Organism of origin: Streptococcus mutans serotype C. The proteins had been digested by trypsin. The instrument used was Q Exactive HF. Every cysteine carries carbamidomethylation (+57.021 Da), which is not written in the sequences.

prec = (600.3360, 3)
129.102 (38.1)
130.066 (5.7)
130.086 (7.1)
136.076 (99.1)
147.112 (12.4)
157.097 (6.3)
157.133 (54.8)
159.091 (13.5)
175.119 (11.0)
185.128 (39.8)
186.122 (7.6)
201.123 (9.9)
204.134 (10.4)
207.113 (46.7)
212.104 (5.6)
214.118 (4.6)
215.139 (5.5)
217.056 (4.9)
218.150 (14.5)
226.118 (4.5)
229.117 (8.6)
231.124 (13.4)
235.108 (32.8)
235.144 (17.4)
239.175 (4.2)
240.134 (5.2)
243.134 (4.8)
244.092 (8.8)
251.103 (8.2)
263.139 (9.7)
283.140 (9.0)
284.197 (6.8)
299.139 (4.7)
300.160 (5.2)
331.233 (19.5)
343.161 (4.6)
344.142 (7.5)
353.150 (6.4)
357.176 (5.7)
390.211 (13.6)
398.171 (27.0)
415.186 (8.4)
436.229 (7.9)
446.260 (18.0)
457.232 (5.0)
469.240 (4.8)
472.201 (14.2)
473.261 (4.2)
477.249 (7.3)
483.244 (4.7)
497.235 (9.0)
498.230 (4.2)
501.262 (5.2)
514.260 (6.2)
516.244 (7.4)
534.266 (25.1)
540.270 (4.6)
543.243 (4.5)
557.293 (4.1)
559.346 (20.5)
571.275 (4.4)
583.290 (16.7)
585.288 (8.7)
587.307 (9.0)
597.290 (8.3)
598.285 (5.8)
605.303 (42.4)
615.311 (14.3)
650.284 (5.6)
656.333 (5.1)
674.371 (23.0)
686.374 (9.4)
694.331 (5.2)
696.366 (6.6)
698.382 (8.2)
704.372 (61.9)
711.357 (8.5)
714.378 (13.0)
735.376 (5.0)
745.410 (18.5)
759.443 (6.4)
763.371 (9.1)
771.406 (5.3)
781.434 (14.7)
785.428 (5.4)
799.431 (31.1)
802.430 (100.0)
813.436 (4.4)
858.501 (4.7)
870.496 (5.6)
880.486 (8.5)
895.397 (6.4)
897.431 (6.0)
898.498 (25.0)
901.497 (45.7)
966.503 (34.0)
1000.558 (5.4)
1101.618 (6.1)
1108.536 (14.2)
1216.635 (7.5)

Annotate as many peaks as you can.
802.430: y8, 157.133: a2, 901.497: y9, 185.128: b2, 129.102: y1-H2O, 799.431: b8, 898.498: b9, 674.371: y6, 559.346: y5, 331.233: y3, 745.410: y7, 446.260: y4, 218.150: y2, 147.112: y1, 201.123: y2-NH3, 244.092: int(GAD), 880.486: b9-H2O, 698.382: b7, 344.142: int(DID), 1216.635: y12, 130.086: y1-NH3, 284.197: b3, 1101.618: y11, 357.176: int(GADI), 1000.558: y10, 457.232: int(DIDL), 343.161: int(VGAD)

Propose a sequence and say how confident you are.
1. ALVNGKDTVVGADIDLAK, probability 0.99

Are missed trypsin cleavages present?
1, on the C-terminal side of K6.

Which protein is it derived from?
Transporter substrate-binding domain-containing protein (IGS65_004040, A0AAX1K640), residues 55 to 72.